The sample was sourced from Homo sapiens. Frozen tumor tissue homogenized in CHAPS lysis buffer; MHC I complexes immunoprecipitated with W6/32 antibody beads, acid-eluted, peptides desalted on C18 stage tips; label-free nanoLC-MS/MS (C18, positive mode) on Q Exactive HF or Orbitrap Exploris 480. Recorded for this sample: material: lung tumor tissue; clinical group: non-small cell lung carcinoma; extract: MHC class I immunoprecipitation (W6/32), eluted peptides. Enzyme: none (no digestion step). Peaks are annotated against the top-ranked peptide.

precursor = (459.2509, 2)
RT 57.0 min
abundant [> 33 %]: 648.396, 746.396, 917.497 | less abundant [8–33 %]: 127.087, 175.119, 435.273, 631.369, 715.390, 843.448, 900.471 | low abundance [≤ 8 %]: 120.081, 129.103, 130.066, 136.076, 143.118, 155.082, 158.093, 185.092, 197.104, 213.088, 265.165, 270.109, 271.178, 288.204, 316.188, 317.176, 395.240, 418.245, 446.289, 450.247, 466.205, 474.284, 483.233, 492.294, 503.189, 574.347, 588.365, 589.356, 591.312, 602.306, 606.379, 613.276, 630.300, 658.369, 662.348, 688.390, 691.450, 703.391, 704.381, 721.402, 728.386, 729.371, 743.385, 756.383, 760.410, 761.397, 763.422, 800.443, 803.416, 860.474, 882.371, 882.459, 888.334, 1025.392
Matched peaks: 120.081: imm(F) | 127.087: a2 | 155.082: b2 | 158.093: y1-NH3 | 175.119: y1 | 185.092: internal PD-CO | 213.088: internal PD | 270.109: b3 | 271.178: y2-NH3 | 288.204: y2 | 316.188: y5-NH3 2+ | 418.245: y3-NH3 | 435.273: y3 | 450.247: p-H2O 2+ | 466.205: b5-NH3 | 474.284: internal GRFL | 483.233: b5 | 574.347: y4-NH3 | 602.306: a6 | 613.276: b6-NH3 | 630.300: b6 | 631.369: y5-NH3 | 648.396: y5 | 715.390: a7 | 743.385: b7 | 746.396: y6-NH3 | 763.422: y6 | 843.448: y7-NH3 | 860.474: y7 | 917.497: p
Peptide: GPDGRFLR
Estimated confidence: very high
Modifications: none
Molecular formula: C40H64N14O11
Matched intensity: 79%
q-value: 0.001
Source protein: HLA class I histocompatibility antigen, alpha chain E (HLA-E, P13747)
Species: Homo sapiens
Observed mass: 916.487 Da